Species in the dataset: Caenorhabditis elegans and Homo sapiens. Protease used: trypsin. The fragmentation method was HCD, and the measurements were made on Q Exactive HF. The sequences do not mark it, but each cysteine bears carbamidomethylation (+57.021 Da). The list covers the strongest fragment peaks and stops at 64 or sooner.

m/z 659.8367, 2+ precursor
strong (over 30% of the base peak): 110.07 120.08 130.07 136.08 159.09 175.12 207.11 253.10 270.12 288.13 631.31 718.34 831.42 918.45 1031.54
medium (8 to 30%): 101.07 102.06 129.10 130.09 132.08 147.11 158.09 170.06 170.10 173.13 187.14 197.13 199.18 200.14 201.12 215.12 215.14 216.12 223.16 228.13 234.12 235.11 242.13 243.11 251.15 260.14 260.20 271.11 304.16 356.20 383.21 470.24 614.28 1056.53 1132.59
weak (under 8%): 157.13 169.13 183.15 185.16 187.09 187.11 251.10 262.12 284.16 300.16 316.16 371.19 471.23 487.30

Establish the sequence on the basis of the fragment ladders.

From precursor m/z 659.8367 and charge 2+, the neutral mass comes to 1317.659 Da.

The y ions, taken from the C-terminus, build up from water plus a proton (19.018):
y1 175.12: +156.10 = R
y2 304.16: +129.04 = E
y? 631.31: +327.15 = unidentified residues
y? 718.34: +87.03 = S
y? 831.42: +113.08 = L/I
y? 918.45: +87.03 = S
y? 1031.54: +113.09 = L/I
y? 1132.59: +101.05 = T
Final y -> MH+: 186.08 = W

Reading, N- to C-terminus: WTLSLS<gap 327.15>ER (unresolved stretches are given as masses). Each L may be isoleucine.

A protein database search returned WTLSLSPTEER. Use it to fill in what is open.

Gap 327.15 -> PTE (327.143)
The whole peptide comes to 1317.656 Da, against 1317.659 measured.

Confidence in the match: near certain, 99%
Explained peaks:
175.12 y1
304.16 y2
631.31 y5
316.16 y5++
718.34 y6
831.42 y7
918.45 y8
1031.54 y9
1132.59 y10
288.13 b2
158.09 y1-NH3
614.28 y5-NH3
270.12 b2-H2O
383.21 b3-H2O
470.24 b4-H2O
260.14 a2
173.13 internal LS-CO
187.14 internal TL-CO
197.13 internal TL-H2O
201.12 internal LS
215.14 internal TL
102.06 imm. E
159.09 imm. W